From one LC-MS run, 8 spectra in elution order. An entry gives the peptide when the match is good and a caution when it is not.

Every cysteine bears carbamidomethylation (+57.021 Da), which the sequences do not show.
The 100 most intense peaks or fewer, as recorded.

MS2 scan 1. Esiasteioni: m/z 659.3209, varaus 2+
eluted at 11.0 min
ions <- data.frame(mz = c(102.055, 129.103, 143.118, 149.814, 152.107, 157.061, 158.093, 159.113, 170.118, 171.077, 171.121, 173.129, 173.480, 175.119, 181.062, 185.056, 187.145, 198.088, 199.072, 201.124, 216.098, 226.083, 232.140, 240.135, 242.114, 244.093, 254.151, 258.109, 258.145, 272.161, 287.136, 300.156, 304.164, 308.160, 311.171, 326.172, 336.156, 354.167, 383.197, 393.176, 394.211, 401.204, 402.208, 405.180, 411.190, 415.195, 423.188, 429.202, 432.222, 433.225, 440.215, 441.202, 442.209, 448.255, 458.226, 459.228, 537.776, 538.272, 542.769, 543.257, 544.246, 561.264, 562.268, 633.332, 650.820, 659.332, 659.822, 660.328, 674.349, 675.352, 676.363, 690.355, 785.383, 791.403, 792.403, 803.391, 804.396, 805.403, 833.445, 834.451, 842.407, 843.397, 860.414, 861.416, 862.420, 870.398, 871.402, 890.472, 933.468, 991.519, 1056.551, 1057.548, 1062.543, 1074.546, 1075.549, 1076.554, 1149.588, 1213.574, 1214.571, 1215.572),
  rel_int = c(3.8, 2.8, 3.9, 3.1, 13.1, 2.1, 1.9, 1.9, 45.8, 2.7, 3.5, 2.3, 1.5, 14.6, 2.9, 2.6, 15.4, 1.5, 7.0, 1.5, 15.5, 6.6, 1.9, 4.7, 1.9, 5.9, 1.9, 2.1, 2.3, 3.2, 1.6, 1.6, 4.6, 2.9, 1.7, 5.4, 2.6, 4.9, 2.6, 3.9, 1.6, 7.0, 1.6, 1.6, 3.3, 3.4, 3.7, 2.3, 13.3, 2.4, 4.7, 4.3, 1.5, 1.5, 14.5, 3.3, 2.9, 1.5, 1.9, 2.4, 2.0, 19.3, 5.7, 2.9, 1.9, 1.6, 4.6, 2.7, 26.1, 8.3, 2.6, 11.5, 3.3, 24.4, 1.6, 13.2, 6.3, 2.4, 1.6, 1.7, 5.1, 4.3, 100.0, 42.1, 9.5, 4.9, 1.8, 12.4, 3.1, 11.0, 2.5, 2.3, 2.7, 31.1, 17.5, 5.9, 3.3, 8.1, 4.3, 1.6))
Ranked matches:
1. NEK[+86.0368]GEIEQER (90%)
Matched intensity: 60%
Peak labels: 860.414 -> y7 | 861.416 -> y7 13C | 1074.546 -> y8 | 674.349 -> y5 | 561.264 -> y4 | 1075.549 -> y8 13C | 216.098 -> a2 | 175.119 -> y1 | 458.226 -> b3 | 432.222 -> y3 | 803.391 -> y6 | 862.420 -> y7 13C2 | 675.352 -> y5 13C | 401.204 -> int. EK[+86.0368]G | 226.083 -> b2-H2O | 804.396 -> y6 13C | 244.093 -> b2 | 1076.554 -> y8 13C2 | 562.268 -> y4 13C | 842.407 -> y7-H2O | 440.215 -> b3-H2O | 304.164 -> y2 | 441.202 -> b3-NH3 | 102.055 -> E immonium | 415.195 -> y3-NH3 | 459.228 -> b3 13C | 785.383 -> y6-H2O | 272.161 -> int. K[+86.0368]G | 537.776 -> y8(2+) | 543.257 -> y4-H2O | 433.225 -> y3 13C | 805.403 -> y6 13C2 | 429.202 -> int. GEIE | 258.109 -> int. EQ | 158.093 -> y1-NH3 | 402.208 -> int. EK[+86.0368]G 13C | 300.156 -> int. GEI | 287.136 -> y2-NH3 | 538.272 -> y8(2+) 13C | 442.209 -> b3-NH3 13C

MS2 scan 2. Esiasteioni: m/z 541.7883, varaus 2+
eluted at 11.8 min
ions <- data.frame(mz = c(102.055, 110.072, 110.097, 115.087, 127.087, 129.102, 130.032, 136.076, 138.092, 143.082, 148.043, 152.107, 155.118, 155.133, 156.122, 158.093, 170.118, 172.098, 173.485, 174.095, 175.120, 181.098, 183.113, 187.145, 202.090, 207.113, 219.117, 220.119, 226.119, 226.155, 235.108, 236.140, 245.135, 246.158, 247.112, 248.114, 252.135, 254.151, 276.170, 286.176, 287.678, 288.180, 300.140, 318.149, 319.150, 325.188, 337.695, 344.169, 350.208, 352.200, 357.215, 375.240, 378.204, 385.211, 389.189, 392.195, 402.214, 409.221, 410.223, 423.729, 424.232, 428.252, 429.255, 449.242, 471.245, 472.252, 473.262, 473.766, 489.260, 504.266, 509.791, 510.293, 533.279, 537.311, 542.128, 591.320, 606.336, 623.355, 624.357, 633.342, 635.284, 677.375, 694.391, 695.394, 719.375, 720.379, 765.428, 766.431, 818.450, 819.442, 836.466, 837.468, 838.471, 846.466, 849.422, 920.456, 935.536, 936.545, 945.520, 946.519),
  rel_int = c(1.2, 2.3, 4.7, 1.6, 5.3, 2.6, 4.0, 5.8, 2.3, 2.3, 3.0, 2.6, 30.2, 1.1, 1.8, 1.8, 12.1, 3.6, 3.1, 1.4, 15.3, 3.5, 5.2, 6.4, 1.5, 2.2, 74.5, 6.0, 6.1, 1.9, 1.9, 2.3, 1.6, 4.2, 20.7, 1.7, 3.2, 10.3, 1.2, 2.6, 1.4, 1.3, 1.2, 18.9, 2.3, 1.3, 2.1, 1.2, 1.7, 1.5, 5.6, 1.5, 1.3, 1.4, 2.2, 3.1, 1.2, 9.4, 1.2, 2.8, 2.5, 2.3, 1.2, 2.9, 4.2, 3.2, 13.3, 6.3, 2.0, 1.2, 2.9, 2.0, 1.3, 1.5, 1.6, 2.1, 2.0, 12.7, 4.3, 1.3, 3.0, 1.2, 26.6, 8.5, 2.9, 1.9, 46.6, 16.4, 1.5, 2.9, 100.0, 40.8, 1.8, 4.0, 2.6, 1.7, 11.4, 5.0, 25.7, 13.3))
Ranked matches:
1. M[+15.9949]VAAAK[+86.0368]YAR (90%)
Matched intensity: 69%
Protein: ATP synthase F(1) complex subunit gamma, mitochondrial (Atp5f1c, Q91VR2)
Peak labels: 836.466 -> y7 | 219.117 -> a2 | 765.428 -> y6 | 837.468 -> y7 13C | 694.391 -> y5 | 247.112 -> b2 | 318.149 -> b3 | 766.431 -> y6 13C | 175.120 -> y1 | 623.355 -> y4 | 935.536 -> y8 | 254.151 -> b3-CH4SO | 409.221 -> y3 | 695.394 -> y5 13C | 220.119 -> a2 13C | 136.076 -> Y immonium | 357.215 -> int. AAK[+86.0368] | 183.113 -> b2-CH4SO | 936.545 -> y8 13C | 624.357 -> y4 13C | 246.158 -> y2 | 392.195 -> y3-NH3 | 509.791 -> precursor-CH4SO(2+) | 449.242 -> int. AK[+86.0368]Y | 819.442 -> y7-NH3 | 286.176 -> int. AK[+86.0368] | 428.252 -> int. AAAK[+86.0368] | 143.082 -> int. AA | 319.150 -> b3 13C | 207.113 -> int. YA-CO | 389.189 -> b4 | 510.293 -> precursor-CH4SO(2+) 13C | 235.108 -> int. YA | 158.093 -> y1-NH3 | 838.471 -> y7 13C2 | 350.208 -> int. K[+86.0368]Y-CO | 248.114 -> b2 13C | 115.087 -> int. AA-CO | 325.188 -> b4-CH4SO | 533.279 -> precursor-NH3(2+) | 378.204 -> int. K[+86.0368]Y | 300.140 -> b3-H2O | 429.255 -> int. AAAK[+86.0368] 13C | 410.223 -> y3 13C

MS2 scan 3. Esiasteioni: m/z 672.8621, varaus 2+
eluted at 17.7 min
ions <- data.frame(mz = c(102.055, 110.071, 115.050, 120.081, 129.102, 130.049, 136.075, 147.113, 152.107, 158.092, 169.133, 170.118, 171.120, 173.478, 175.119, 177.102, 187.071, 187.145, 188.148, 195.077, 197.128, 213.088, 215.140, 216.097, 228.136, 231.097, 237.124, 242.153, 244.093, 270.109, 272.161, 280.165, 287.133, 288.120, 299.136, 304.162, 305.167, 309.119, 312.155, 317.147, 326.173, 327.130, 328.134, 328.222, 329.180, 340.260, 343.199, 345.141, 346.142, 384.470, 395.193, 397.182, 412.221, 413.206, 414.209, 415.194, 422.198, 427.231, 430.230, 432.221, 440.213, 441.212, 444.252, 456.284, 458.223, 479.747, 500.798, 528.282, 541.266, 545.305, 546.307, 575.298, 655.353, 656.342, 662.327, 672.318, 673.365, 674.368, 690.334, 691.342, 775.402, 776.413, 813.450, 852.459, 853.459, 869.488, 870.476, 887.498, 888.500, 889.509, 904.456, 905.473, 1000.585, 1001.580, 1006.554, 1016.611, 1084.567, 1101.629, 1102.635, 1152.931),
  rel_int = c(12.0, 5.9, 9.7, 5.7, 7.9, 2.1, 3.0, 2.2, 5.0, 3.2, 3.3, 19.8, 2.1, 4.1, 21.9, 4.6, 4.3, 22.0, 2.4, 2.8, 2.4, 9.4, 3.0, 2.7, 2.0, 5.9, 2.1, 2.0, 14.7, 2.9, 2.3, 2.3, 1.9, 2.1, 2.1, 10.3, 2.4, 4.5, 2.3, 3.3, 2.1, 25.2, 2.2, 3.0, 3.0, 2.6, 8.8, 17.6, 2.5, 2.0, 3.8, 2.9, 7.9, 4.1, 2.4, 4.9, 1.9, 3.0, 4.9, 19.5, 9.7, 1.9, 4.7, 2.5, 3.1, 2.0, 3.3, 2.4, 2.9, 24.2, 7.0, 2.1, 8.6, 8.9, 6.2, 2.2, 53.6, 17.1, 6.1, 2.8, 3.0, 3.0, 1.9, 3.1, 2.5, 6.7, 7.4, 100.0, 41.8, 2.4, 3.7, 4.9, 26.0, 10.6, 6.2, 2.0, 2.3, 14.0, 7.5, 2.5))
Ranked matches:
1. GGETIK[+86.0368]QLQER (90%)
Matched intensity: 68%
Peak labels: 887.498 -> y6 | 888.500 -> y6 13C | 1000.585 -> y7 | 327.130 -> b4-H2O | 545.305 -> y4 | 187.145 -> int. TI-CO | 175.119 -> y1 | 432.221 -> y3 | 345.141 -> b4 | 244.093 -> b3 | 1101.629 -> y8 | 102.055 -> E immonium | 1001.580 -> y7 13C | 304.162 -> y2 | 440.213 -> b5-H2O | 115.050 -> b2 | 213.088 -> int. ET-H2O | 656.342 -> y5-NH3 | 343.199 -> int. K[+86.0368]Q | 655.353 -> y5-H2O | 1102.635 -> y8 13C | 870.476 -> y6-NH3 | 546.307 -> y4 13C | 869.488 -> y6-H2O | 231.097 -> int. ET | 430.230 -> a5 | 415.194 -> y3-NH3 | 444.252 -> y6(2+) | 187.071 -> int. GE | 500.798 -> y7(2+) | 317.147 -> a4 | 158.092 -> y1-NH3 | 458.223 -> b5 | 328.222 -> int. IK[+86.0368] | 215.140 -> int. TI | 270.109 -> int. GET-H2O | 216.097 -> a3 | 456.284 -> int. IK[+86.0368]Q | 346.142 -> b4 13C | 188.148 -> int. TI-CO 13C | 197.128 -> int. TI-H2O | 305.167 -> y2 13C | 528.282 -> y4-NH3 | 889.509 -> y6 13C2 | 414.209 -> y3-H2O | 328.134 -> b4-H2O 13C | 288.120 -> int. GET | 242.153 -> int. QL | 441.212 -> b5-H2O 13C | 287.133 -> y2-NH3

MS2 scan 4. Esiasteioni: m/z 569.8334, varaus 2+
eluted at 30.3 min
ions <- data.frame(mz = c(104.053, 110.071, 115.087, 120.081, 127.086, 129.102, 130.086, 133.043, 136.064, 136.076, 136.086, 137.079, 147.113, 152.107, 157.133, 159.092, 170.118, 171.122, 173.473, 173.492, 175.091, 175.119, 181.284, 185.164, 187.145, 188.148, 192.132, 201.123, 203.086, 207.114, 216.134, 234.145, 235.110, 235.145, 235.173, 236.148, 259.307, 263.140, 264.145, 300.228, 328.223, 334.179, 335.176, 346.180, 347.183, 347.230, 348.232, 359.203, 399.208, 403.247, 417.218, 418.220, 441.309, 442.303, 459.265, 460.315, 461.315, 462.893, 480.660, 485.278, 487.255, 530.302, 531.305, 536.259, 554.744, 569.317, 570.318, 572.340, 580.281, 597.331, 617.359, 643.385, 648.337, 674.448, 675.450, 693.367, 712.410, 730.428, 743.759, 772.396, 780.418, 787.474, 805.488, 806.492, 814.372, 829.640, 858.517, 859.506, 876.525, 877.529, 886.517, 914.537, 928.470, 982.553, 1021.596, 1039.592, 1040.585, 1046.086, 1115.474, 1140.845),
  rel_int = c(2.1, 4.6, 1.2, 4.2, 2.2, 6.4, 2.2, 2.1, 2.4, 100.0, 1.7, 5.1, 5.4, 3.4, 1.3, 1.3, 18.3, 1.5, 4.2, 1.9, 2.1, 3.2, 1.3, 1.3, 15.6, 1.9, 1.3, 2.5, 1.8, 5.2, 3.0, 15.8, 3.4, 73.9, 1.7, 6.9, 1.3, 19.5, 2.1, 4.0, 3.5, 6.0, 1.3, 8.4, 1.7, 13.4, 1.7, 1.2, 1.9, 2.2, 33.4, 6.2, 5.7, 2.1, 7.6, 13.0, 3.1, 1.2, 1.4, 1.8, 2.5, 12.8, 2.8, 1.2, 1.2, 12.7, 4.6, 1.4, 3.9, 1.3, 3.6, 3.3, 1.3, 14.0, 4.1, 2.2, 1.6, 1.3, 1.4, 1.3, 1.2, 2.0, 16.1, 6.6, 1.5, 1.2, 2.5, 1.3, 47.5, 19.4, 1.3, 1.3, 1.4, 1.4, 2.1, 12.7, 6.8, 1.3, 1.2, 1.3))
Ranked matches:
1. VYAMK[+86.0368]LLSK (90%)
Matched intensity: 77%
Peak labels: 136.076 -> Y immonium | 235.145 -> a2 | 876.525 -> y7 | 417.218 -> int. AMK[+86.0368] | 263.140 -> b2 | 877.529 -> y7 13C | 805.488 -> y6 | 234.145 -> y2 | 674.448 -> y5 | 347.230 -> y3 | 460.315 -> y4 | 530.302 -> int. AMK[+86.0368]L | 1039.592 -> y8 | 346.180 -> int. MK[+86.0368] | 459.265 -> int. MK[+86.0368]L | 236.148 -> a2 13C | 806.492 -> y6 13C | 129.102 -> y1-H2O | 418.220 -> int. AMK[+86.0368] 13C | 334.179 -> b3 | 441.309 -> int. K[+86.0368]LL | 147.113 -> y1 | 207.114 -> int. YA-CO | 137.079 -> Y immonium 13C | 675.450 -> y5 13C | 300.228 -> int. K[+86.0368]L-CO | 580.281 -> int. YAMK[+86.0368] | 328.223 -> int. K[+86.0368]L | 235.110 -> int. YA | 461.315 -> y4 13C | 216.134 -> y2-H2O | 531.305 -> int. AMK[+86.0368]L 13C | 858.517 -> y7-H2O | 201.123 -> int. LS | 130.086 -> y1-NH3 | 403.247 -> y6(2+) | 264.145 -> b2 13C | 175.091 -> int. AM-CO | 104.053 -> M immonium | 442.303 -> y4-H2O | 787.474 -> y6-H2O | 203.086 -> int. AM | 347.183 -> int. MK[+86.0368] 13C | 348.232 -> y3 13C | 859.506 -> y7-NH3

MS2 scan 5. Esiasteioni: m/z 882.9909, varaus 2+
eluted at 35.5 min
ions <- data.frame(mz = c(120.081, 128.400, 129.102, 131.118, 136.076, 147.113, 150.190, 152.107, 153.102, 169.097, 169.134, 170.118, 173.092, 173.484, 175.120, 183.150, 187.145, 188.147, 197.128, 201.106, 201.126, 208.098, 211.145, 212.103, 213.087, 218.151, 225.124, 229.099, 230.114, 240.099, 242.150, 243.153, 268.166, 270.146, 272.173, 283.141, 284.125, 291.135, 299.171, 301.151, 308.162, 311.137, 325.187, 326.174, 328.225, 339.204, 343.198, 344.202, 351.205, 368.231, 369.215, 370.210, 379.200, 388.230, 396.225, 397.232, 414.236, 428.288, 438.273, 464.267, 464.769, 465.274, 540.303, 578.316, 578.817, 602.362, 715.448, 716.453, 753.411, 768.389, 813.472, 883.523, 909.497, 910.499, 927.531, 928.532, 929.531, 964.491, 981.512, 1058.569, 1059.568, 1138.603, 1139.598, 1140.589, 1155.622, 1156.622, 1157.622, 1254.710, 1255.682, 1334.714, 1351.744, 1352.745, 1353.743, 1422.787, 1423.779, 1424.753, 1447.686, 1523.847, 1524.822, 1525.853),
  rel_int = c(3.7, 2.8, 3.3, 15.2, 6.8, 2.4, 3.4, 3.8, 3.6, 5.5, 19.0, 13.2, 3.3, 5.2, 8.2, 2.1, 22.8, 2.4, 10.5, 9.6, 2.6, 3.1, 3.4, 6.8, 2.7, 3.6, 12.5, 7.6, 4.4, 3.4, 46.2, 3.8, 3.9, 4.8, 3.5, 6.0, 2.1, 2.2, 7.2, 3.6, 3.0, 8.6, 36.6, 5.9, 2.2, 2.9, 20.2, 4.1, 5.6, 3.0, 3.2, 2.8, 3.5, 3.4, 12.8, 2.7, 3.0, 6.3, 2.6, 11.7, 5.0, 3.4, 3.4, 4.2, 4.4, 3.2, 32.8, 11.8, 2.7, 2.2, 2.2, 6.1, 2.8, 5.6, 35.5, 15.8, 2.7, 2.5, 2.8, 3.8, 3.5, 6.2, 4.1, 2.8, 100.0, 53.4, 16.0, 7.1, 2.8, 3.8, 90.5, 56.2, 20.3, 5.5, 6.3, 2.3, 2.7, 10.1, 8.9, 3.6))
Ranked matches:
1. LQTAPVPMPDLK[+86.0368]NVR (90%)
Matched intensity: 78%
Protein: Microtubule-associated protein tau (Mapt, P10637)
Peak labels: 1155.622 -> y9 | 1351.744 -> y11 | 1352.745 -> y11 13C | 1156.622 -> y9 13C | 242.150 -> b2 | 325.187 -> b3-H2O | 927.531 -> y7 | 715.448 -> y5 | 1353.743 -> y11 13C2 | 343.198 -> b3 | 169.134 -> int. PV-CO | 1157.622 -> y9 13C2 | 928.532 -> y7 13C | 396.225 -> b4-H2O | 225.124 -> b2-NH3 | 716.453 -> y5 13C | 464.267 -> y7(2+) | 197.128 -> int. PV | 201.106 -> int. PM-CO | 175.120 -> y1 | 229.099 -> int. PM | 212.103 -> int. QT-H2O | 1423.779 -> y12 13C | 1138.603 -> y9-NH3 | 283.141 -> int. QTA-H2O | 326.174 -> b3-NH3 | 910.499 -> y7-NH3 | 169.097 -> int. AP | 1422.787 -> y12 | 464.769 -> y7(2+) 13C | 270.146 -> int. TAP | 230.114 -> int. QT | 578.817 -> y9(2+) 13C | 578.316 -> y9(2+) | 1139.598 -> y9-NH3 13C | 344.202 -> b3 13C | 268.166 -> int. APV | 1058.569 -> y8 | 1334.714 -> y11-NH3 | 243.153 -> b2 13C | 301.151 -> int. QTA | 1059.568 -> y8 13C | 540.303 -> int. PDLK[+86.0368] | 388.230 -> y3 | 465.274 -> y7(2+) 13C2 | 173.092 -> int. TA | 369.215 -> int. TAPV | 602.362 -> y4 | 414.236 -> b4 | 929.531 -> y7 13C2 | 397.232 -> b4-H2O 13C | 213.087 -> int. PD | 753.411 -> y13-H2O(2+) | 328.225 -> int. LK[+86.0368]

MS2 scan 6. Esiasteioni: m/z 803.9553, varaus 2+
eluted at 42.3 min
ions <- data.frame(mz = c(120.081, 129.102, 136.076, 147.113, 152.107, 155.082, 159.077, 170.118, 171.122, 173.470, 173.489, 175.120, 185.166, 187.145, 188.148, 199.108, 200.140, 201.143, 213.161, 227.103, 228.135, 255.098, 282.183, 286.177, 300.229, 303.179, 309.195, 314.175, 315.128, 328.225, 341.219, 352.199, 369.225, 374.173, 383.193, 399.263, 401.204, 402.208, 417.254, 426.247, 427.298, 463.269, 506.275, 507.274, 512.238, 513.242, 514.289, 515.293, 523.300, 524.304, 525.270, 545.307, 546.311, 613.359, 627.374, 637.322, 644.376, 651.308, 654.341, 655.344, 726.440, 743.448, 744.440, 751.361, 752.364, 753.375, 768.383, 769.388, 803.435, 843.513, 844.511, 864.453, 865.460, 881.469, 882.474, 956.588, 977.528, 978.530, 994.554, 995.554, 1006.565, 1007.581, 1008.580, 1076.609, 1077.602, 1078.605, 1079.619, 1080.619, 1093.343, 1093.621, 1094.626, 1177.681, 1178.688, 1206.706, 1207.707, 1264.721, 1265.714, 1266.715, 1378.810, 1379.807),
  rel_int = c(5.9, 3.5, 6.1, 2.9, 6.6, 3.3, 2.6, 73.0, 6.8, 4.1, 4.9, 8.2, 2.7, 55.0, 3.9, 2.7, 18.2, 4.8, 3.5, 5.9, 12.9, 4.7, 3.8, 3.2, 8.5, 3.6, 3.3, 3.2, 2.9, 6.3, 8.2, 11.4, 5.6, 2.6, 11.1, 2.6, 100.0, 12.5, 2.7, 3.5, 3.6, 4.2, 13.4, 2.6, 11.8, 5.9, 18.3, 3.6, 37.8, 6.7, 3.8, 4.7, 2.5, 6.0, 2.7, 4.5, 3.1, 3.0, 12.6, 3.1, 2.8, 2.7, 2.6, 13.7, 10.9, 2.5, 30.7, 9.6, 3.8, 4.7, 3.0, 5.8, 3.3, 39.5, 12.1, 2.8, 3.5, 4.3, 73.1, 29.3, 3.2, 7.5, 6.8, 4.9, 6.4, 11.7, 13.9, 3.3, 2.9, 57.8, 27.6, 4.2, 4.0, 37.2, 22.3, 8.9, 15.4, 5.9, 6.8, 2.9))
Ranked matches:
1. DAK[+86.0368]LVLLNMPGPPR (90%)
Matched intensity: 64%
Protein: Solute carrier family 12 member 5 (Slc12a5, Q91V14)
Peak labels: 401.204 -> b3 | 994.554 -> y9 | 1093.621 -> y10 | 881.469 -> y8 | 523.300 -> y5 | 1206.706 -> y11 | 768.383 -> y7 | 995.554 -> y9 13C | 1094.626 -> y10 13C | 1207.707 -> y11 13C | 514.289 -> b4 | 200.140 -> int. LN-CO | 751.361 -> y7-NH3 | 506.275 -> y5-NH3 | 228.135 -> int. LN | 654.341 -> y6 | 402.208 -> b3 13C | 882.474 -> y8 13C | 352.199 -> y3-NH3 | 383.193 -> b3-H2O | 752.364 -> y7-NH3 13C | 769.388 -> y7 13C | 300.229 -> int. K[+86.0368]L-CO | 175.120 -> y1 | 341.219 -> int. LLN | 524.304 -> y5 13C | 328.225 -> int. K[+86.0368]L | 613.359 -> b5 | 369.225 -> y3 | 201.143 -> int. LN-CO 13C | 978.530 -> y9-NH3 13C | 515.293 -> b4 13C | 977.528 -> y9-NH3 | 426.247 -> y4 | 213.161 -> int. LV | 155.082 -> int. PG | 286.177 -> int. AK[+86.0368] | 655.344 -> y6 13C | 726.440 -> b6 | 185.166 -> int. LV-CO | 507.274 -> y5-NH3 13C | 399.263 -> int. AK[+86.0368]L | 159.077 -> a2

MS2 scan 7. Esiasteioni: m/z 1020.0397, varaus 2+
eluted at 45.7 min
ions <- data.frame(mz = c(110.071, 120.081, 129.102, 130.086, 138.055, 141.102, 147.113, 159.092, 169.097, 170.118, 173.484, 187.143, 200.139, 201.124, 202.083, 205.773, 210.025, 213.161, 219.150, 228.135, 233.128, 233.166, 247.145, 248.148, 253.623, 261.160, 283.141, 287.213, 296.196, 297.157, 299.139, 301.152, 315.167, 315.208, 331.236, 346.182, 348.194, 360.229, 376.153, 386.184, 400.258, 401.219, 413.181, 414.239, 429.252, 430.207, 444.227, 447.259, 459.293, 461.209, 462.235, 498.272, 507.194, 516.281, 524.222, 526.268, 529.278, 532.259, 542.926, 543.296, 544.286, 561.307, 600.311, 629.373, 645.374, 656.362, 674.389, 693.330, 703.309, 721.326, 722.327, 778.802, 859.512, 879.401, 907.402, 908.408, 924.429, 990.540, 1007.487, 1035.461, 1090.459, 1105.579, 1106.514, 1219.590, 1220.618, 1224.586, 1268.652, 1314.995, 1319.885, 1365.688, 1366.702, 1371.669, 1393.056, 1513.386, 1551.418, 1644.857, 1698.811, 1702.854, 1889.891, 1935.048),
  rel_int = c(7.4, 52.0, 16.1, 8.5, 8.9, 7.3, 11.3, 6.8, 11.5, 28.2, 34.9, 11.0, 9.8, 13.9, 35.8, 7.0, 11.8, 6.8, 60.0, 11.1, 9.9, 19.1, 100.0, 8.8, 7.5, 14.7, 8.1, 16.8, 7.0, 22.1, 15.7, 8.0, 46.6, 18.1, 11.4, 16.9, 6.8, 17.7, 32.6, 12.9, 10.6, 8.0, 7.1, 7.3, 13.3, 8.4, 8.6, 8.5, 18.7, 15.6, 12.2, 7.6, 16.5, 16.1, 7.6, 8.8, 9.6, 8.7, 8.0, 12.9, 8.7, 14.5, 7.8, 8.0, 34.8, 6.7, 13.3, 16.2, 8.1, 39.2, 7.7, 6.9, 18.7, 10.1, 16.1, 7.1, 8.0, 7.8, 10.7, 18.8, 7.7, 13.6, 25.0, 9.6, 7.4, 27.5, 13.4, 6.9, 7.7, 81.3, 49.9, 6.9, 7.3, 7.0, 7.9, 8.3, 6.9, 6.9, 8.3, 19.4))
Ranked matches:
1. VFISNIPYDMK[+86.0368]WQAIK (90%)
Matched intensity: 54%
Protein: Myelin expression factor 2 (Myef2, Q8C854)
Peak labels: 247.145 -> b2 | 1365.688 -> y10 | 219.150 -> a2 | 120.081 -> F immonium | 1366.702 -> y10 13C | 315.167 -> int. ISN | 721.326 -> int. PYDMK[+86.0368] | 645.374 -> y5 | 376.153 -> int. PYD | 297.157 -> int. ISN-H2O | 859.512 -> y6 | 459.293 -> y4 | 360.229 -> b3 | 507.194 -> int. PYDM | 129.102 -> y1-H2O | 907.402 -> int. PYDMK[+86.0368]W | 461.209 -> int. DMK[+86.0368] | 561.307 -> b5 | 1105.579 -> y8 | 1268.652 -> y9 | 429.252 -> b4-H2O | 674.389 -> b6 | 543.296 -> b5-H2O | 386.184 -> int. WQA | 462.235 -> int. FISN | 331.236 -> y3 | 147.113 -> y1 | 529.278 -> int. K[+86.0368]WQ | 248.148 -> b2 13C | 532.259 -> int. MK[+86.0368]W | 544.286 -> b5-NH3 | 447.259 -> b4 | 130.086 -> y1-NH3 | 990.540 -> y7 | 722.327 -> int. PYDMK[+86.0368] 13C | 908.408 -> int. PYDMK[+86.0368]W 13C | 159.092 -> W immonium | 348.194 -> int. FIS

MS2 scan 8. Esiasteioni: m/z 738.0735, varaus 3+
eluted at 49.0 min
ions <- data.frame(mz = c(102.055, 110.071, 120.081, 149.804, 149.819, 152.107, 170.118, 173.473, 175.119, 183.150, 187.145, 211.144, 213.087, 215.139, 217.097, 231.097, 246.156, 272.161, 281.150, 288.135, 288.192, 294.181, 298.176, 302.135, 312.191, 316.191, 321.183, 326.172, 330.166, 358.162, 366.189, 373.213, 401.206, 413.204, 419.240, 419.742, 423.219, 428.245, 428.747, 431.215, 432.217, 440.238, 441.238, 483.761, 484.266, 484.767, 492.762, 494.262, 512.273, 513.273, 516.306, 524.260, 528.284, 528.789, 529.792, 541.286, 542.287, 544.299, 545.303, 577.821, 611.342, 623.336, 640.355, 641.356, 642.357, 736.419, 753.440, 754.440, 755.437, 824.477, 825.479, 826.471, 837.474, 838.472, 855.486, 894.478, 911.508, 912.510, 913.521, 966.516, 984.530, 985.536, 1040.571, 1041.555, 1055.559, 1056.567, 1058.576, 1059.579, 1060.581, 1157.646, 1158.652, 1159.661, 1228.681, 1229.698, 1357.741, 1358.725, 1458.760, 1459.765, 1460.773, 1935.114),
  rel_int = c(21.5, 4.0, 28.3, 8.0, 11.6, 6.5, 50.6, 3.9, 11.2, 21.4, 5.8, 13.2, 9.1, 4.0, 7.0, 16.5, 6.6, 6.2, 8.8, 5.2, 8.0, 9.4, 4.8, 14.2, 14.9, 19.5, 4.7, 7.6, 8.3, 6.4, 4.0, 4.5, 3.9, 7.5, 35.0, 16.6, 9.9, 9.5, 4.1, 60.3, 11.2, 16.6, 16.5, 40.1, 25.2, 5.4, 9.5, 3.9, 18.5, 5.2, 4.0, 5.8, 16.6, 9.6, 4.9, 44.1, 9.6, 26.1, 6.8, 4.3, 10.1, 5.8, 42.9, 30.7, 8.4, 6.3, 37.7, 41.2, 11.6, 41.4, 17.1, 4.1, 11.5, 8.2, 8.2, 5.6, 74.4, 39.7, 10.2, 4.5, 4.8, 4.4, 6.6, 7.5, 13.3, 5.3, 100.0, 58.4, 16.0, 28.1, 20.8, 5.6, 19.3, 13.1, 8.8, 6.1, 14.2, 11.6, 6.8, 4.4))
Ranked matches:
1. TK[+86.0368]DLPITEAVFSALVTGHAR (55%)
2. other (45%)
Peak labels: 1058.576 -> y10 | 911.508 -> y9 | 431.215 -> b3 | 1059.579 -> y10 13C | 541.286 -> y5 | 640.355 -> y6 | 824.477 -> y8 | 754.440 -> b6 | 483.761 -> b8-H2O(2+) | 912.510 -> y9 13C | 753.440 -> y7 | 419.240 -> b7-H2O(2+) | 641.356 -> y6 13C | 120.081 -> F immonium | 1157.646 -> y11 | 544.299 -> b4 | 484.266 -> b8-H2O(2+) 13C | 102.055 -> E immonium | 183.150 -> int. LP-CO | 1158.652 -> y11 13C | 316.191 -> b2 | 1228.681 -> y12 | 512.273 -> int. PITEA | 825.479 -> y8 13C | 528.284 -> b9(2+) | 419.742 -> b7-H2O(2+) 13C | 440.238 -> y4 | 231.097 -> int. TE | 441.238 -> int. PITE | 1060.581 -> y10 13C2 | 312.191 -> int. PIT | 1458.760 -> y14 | 302.135 -> int. TEA | 1055.559 -> b9 | 211.144 -> int. LP | 755.437 -> b6 13C | 1459.765 -> y14 13C | 837.474 -> b7-H2O | 175.119 -> y1 | 432.217 -> b3 13C | 913.521 -> y9 13C2 | 611.342 -> int. PITEAV | 528.789 -> b9(2+) 13C | 542.287 -> y5 13C | 428.245 -> b7(2+) | 492.762 -> b8(2+) | 294.181 -> int. PIT-H2O | 213.087 -> int. TE-H2O | 642.357 -> y6 13C2 | 330.166 -> int. K[+86.0368]D | 838.472 -> b7-H2O 13C | 855.486 -> b7 | 288.192 -> a2 | 326.172 -> int. DLP | 413.204 -> b3-H2O | 1041.555 -> y10-NH3 | 545.303 -> b4 13C | 1460.773 -> y14 13C2 | 1040.571 -> y10-H2O | 246.156 -> y2 | 736.419 -> b6-H2O | 272.161 -> int. SAL | 187.145 -> int. IT-CO | 524.260 -> y5-NH3 | 623.336 -> b5-H2O | 894.478 -> y9-NH3 | 1159.661 -> y11 13C2 | 484.767 -> b8-H2O(2+) 13C2 | 1056.567 -> b9 13C | 513.273 -> int. PITEA 13C | 984.530 -> b8 | 298.176 -> b2-H2O | 321.183 -> b5(2+) | 966.516 -> b8-H2O | 985.536 -> b8 13C | 577.821 -> b10(2+) | 428.747 -> b7(2+) 13C | 215.139 -> int. IT | 110.071 -> H immonium | 366.189 -> y3-NH3 | 516.306 -> a4 | 401.206 -> int. TEAV

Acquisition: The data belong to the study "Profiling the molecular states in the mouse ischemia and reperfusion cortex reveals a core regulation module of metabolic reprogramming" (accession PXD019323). The sample under study is from Mus musculus. The peptides result from digestion with trypsin. Note that the data were acquired on Q Exactive Plus with HCD fragmentation.